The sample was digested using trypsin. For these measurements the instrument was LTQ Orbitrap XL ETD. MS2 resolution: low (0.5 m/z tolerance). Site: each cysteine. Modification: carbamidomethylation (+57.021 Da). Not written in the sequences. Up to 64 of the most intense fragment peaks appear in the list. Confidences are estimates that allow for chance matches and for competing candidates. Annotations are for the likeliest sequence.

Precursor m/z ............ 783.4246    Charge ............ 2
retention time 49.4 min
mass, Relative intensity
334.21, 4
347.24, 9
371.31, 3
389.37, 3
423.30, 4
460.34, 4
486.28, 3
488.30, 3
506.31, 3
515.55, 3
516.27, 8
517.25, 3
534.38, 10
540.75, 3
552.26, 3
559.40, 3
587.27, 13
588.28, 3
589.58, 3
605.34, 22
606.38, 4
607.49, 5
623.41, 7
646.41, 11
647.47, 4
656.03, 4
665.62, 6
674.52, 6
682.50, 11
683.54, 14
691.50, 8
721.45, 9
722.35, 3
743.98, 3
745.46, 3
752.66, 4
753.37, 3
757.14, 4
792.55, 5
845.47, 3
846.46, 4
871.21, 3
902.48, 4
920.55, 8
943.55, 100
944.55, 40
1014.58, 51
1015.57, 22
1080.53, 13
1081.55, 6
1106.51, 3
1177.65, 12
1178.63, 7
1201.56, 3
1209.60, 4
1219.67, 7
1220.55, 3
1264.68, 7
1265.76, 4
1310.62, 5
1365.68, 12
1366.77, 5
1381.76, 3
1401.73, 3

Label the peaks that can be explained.
y4 488.30
y5 +A 559.40
y6 +S 646.41
y7 +V 745.46
y8 +T 846.46
y9 +P 943.55
y10 +A 1014.58
y12 +SY 1264.68
y13 +T 1365.68
y13^2+ 683.54
b5 552.26
b6 +A 623.41
b9 +PTV 920.55
b5-H2O 534.38
b6-H2O 605.34
b9-H2O 902.48
b14-H2O 1401.73
y11 or b12 1177.65
b6-H2O isotope 606.38
y6 isotope 647.47
y9 isotope 944.55
y10 isotope 1015.57
y12 isotope 1265.76
y13 isotope 1366.77

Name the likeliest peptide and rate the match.
TVTSYAPTVSAVELK, probability 0.99

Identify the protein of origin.
DUF7759 domain-containing protein (TCDM_02518, V5BVR1), residues 95 to 109.

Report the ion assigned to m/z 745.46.
The ion y7 gives the peak at m/z 745.46; it corresponds to the last 7 residues (VSAVELK), charge 1+.